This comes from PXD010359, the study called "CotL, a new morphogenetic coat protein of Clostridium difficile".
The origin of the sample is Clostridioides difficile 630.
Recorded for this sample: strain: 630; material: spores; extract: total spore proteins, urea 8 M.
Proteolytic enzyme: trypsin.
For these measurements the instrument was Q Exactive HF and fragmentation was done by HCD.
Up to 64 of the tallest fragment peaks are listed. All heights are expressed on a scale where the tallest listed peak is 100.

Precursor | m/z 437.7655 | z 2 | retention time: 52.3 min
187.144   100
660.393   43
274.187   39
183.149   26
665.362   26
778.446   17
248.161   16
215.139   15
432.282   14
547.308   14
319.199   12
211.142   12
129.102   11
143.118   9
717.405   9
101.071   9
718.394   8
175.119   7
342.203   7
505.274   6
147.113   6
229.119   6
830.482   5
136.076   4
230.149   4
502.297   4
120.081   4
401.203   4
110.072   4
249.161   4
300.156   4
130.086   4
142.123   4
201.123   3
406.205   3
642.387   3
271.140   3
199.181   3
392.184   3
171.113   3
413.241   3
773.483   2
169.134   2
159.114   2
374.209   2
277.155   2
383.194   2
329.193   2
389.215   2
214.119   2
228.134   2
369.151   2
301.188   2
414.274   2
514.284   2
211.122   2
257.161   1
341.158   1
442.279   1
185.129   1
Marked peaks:
y1: 147.11
y2: 248.16
y3: 319.20
y4: 432.28
y5: 547.31
y6: 660.39
y7: 773.48
b2: 215.14
y1-H2O: 129.10
y1-NH3: 130.09
y2-H2O: 230.15
y3-H2O: 301.19
y4-H2O: 414.27
y6-H2O: 642.39
a2: 187.14
internal IA: 185.13
internal ID-CO: 201.12
internal ID: 229.12
internal DIA: 300.16
internal LID: 342.20
internal DIAT: 401.20
internal IDIA: 413.24
Plausible peptides: {"TLIDIATK": 0.99}
Chemical formula: C39H71N9O13
Bonds covered: 7 of 7
Order not fixed by the main ion series: none